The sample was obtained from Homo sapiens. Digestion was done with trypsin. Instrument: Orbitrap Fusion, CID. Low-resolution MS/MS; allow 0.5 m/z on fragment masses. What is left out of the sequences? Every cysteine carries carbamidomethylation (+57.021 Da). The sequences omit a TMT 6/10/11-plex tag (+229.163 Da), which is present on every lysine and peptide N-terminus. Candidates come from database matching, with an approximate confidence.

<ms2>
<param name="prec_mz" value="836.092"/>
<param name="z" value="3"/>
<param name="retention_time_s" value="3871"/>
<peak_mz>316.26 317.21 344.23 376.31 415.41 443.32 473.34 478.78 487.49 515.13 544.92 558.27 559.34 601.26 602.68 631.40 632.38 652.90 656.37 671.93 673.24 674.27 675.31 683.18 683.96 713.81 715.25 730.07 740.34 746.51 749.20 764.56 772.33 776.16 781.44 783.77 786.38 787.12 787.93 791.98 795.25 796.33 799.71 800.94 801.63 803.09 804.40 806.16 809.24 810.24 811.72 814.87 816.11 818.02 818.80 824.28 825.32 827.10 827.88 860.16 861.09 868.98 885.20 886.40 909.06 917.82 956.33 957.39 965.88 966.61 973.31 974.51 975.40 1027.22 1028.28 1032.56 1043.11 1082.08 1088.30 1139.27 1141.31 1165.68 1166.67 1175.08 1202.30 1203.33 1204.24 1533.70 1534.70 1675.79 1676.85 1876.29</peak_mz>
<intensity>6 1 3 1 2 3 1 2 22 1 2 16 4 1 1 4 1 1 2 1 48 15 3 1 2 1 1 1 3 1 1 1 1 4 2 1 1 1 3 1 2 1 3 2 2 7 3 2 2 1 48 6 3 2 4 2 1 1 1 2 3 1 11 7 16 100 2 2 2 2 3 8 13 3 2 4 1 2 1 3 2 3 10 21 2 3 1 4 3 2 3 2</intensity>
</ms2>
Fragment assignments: y3+ 631.40 | y6++ 487.49 | y10++ 740.34 | y11++ 776.16 | y12++ 811.72 | y14++ 917.82 | y15++ 975.40 | y16++ 1032.56 | y17++ 1082.08 | b1+ 344.23 | b2+ 443.32 | b3+ 558.27 | b4+ 673.24 | b6+ 885.20 | b7+ 956.33 | b12+ 1533.70 | b17++ 1166.67 | y15-H2O++ 965.88 | b4-NH3+ 656.37 | b13-H2O++ 814.87 | b3+ isotope 559.34 | y3+ isotope 632.38 | b4+ isotope 674.27 | b12+ isotope 1534.70
Leading candidate: NVDDPDAANYNDINDVKR
Estimated confidence: very high, 99%
Modifications: only the fixed ones | Chemical formula: C100[13C]8H170N28[15N]2O38 | Calculated monoisotopic mass: 2505.2501 Da | Backbone bonds with an ion: 10 of 17 | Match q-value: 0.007 | Protein: Inorganic pyrophosphatase (PPA1, Q15181) | Organism: Homo sapiens | Measured neutral mass: 2505.254 Da | Peptide ends: one end was not made by the enzyme | Residues whose order the peaks leave open: P5-D6, N9-D12, I13-D15, V16-K17